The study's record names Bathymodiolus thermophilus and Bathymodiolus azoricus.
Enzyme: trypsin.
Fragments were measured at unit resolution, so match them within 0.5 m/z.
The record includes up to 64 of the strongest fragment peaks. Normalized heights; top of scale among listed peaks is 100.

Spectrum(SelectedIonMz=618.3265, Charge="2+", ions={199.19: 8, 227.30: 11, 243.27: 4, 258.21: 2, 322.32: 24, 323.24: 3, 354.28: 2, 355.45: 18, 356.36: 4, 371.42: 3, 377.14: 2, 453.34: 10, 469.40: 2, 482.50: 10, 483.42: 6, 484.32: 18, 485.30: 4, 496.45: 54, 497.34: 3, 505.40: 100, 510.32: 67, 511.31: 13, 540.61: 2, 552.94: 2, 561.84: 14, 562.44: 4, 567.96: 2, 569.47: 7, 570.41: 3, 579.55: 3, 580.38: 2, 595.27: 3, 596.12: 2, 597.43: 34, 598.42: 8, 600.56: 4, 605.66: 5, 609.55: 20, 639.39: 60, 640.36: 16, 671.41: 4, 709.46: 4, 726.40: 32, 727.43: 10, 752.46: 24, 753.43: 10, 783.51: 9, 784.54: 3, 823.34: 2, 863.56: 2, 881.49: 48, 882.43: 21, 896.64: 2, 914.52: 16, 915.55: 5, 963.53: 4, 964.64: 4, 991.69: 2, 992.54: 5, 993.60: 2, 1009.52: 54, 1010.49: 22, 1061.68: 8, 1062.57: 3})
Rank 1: IIQELEGMFR
Probability: 99%
Elemental formula: C55H90N14O16S | Theoretical neutral mass: 1234.6380 Da | Mass error: +0.4 ppm | Share of listed intensity explained: 90% | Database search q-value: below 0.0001 | Neutral mass: 1234.638 Da
Peaks accounted for: 322.32 y2, 453.34 y3, 510.32 y4, 639.39 y5, 752.46 y6, 881.49 y7, 1009.52 y8, 505.40 y8^2, 561.84 y9^2, 227.30 b2, 355.45 b3, 484.32 b4, 597.43 b5, 726.40 b6, 783.51 b7, 914.52 b8, 1061.68 b9, 863.56 y7-18, 992.54 y8-17, 496.45 y8-18^2, 579.55 b5-18, 709.46 b6-17, 896.64 b8-18, 199.19 a2, 569.47 a5, 609.55 p-18^2, 356.36 b3+i, 485.30 b4+i, 511.31 y4+i, 598.42 b5+i, 640.36 y5+i, 727.43 b6+i, 753.43 y6+i, 784.54 b7+i, 882.43 y7+i, 915.55 b8+i, 993.60 y8-17+i, 1010.49 y8+i, 1062.57 b9+i